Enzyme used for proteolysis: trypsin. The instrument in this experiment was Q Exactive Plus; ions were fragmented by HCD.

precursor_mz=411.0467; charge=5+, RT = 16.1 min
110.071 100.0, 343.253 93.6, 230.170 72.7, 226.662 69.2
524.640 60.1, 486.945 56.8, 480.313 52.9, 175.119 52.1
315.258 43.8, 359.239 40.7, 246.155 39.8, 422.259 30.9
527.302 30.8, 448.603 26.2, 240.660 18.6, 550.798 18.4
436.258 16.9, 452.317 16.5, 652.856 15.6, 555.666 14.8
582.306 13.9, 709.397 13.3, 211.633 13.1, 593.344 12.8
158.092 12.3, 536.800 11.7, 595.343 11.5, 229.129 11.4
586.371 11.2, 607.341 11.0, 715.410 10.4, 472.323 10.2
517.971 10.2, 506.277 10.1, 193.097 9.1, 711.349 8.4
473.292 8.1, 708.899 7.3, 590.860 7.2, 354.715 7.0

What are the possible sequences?
(+229.16)-LHLDK(+229.16)DRENILAR, probability 0.99

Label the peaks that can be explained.
y1: 175.119
y2: 246.155
y3: 359.239
y4: 472.323
y5: 586.371
y6: 715.410
y7^2+: 436.258
y9^3+: 448.603
y10^3+: 486.945
y11^3+: 524.640
b1: 343.253
b2: 480.313
b2^2+: 240.660
b4^2+: 354.715
b6^2+: 590.860
b9^3+: 527.302
y1-NH3: 158.092
y2-NH3: 229.129
a1: 315.258
a2: 452.317
int. DK(+229.16): 473.292
imm. H: 110.071
cleaved tag: 230.170